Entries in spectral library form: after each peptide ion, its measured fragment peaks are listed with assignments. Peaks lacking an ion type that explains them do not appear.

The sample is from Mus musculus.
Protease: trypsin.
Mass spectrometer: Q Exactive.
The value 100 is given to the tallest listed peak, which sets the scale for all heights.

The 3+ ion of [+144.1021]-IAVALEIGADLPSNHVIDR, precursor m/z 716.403
102.055 14 imm(E)
110.071 62 imm(H)
145.108 68 whole tag
171.113 11 int. AV
175.119 80 y1+
183.149 14 int. LP-CO
211.144 14 int. LP
230.198 23 a1+
244.093 18 int. GAD
258.193 46 b1+
329.230 28 b2+
357.177 12 int. IGAD
400.304 16 a3+
403.230 15 y3+
428.299 59 b3+
436.193 11 int. PSNH
469.246 19 y8++
469.748 23 y8++ iso1
499.336 100 b4+
502.297 17 y4+
612.420 53 b5+
639.358 18 y5+
741.463 87 b6+
840.434 18 y7+
937.486 72 y8+
938.487 78 y8+ iso1
1050.575 14 y9+
Conf.: confident

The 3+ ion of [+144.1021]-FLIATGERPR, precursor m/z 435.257
120.081 81 imm(F)
145.108 84 whole tag
158.092 20 y1-NH3+
175.119 100 y1+
255.145 31 y2-NH3+
272.172 50 y2+
292.178 32 b1+
405.262 47 b2+
450.256 26 y8++
506.799 27 y9++
518.347 26 b3+
589.382 19 b4+
597.310 35 y5-NH3+
698.358 32 y6-NH3+
715.385 16 y6+
769.396 44 y7-NH3+
786.422 33 y7+
882.481 19 y8-NH3+
899.506 15 y8+
Conf.: confident

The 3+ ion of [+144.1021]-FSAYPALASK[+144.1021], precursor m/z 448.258
120.081 16 imm(F)
136.076 23 imm(Y)
141.102 7 int. PA-CO
145.108 31 whole tag
169.097 8 int. PA
264.183 5 a1+
291.215 100 y1+
292.178 17 b1+
360.237 5 y2-H2O+
378.247 64 y2+
379.210 12 b2+
422.252 16 a3+
431.273 8 y3-H2O+
432.237 16 b3-H2O+
450.247 91 b3+
562.369 23 y4+
585.316 39 a4+
613.311 82 b4+
633.407 7 y5+
710.364 5 b5+
781.401 12 b6+
Conf.: confident

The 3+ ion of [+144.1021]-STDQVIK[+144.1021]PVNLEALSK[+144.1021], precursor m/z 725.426
145.108 49 whole tag
169.134 10 int. PV-CO
197.129 6 int. PV
200.140 9 int. QV-CO
204.145 12 a1+
228.134 13 int. QV
232.141 23 b1+
244.093 8 int. DQ
291.215 67 y1+
311.171 22 int. PVN
333.189 9 b2+
345.141 7 int. TDQ
357.177 7 int. NLE
360.237 6 y2-H2O+
378.247 90 y2+
386.288 7 int. IK[+144.1021]
424.256 7 int. PVNL
428.215 7 int. NLEA
448.216 100 b3+
469.326 6 int. K[+144.1021]PV
485.357 6 int. VIK[+144.1021]
491.332 39 y3+
530.816 75 b7++
548.282 11 a4+
553.299 10 int. PVNLE
562.369 54 y4+
576.275 92 b4+
583.369 7 int. K[+144.1021]PVN
624.335 11 int. PVNLEA
628.878 10 b9++
647.349 11 a5+
673.401 10 y5-H2O+
675.344 57 b5+
685.899 22 b10++
691.412 31 y5+
693.933 18 y10++
742.441 6 b11++
788.428 21 b6+
804.496 17 y6+
806.962 8 b12++
918.538 27 y7+
1017.609 6 y8+
1060.626 11 b7+
1114.660 52 y9+
Conf.: confident

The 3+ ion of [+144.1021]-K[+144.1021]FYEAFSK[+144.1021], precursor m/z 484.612
102.055 9 imm(E)
120.081 43 imm(F)
136.076 29 imm(Y)
145.108 62 whole tag
209.156 15 b1++
282.690 14 b2++
291.215 100 y1+
360.237 5 y2-H2O+
364.223 19 b3++
378.247 86 y2+
428.744 44 b4++
464.262 13 b5++
525.316 41 y3+
596.353 21 y4+
707.391 6 y5-H2O+
725.392 8 y5+
856.484 8 b4+
Conf.: confident